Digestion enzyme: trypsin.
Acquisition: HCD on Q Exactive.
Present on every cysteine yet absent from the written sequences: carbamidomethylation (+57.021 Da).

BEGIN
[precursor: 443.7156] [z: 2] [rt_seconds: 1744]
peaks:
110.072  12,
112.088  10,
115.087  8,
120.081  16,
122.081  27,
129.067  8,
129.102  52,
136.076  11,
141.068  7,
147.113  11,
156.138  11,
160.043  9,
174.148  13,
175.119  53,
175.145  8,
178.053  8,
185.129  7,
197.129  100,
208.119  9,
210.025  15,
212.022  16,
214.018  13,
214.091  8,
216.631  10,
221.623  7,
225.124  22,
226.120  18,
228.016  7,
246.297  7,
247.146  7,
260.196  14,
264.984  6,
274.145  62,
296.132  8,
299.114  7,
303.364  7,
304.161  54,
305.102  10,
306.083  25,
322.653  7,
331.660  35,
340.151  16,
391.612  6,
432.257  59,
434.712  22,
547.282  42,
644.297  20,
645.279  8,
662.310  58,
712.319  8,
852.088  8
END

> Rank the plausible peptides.
  (-17.03)-QLDDKER 99%

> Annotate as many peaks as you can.
- 197.129: a2
- 274.145: y4²⁺
- 432.257: y3
- 662.310: y5
- 304.161: y2
- 175.119: y1
- 547.282: y4
- 331.660: y5²⁺
- 225.124: b2
- 434.712: p-H2O²⁺
- 644.297: y5-H2O
- 340.151: b3
- 112.088: imm R-NH3
- 712.319: b6
- 645.279: y5-NH3
- 322.653: y5-H2O²⁺

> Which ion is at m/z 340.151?
m/z 340.151 is b3: the first 3 residues (QLD), charge 1+.

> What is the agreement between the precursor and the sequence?
Theory gives m/z 443.7169; the error is then -2.9 ppm.

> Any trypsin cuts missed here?
1 missed: after K5.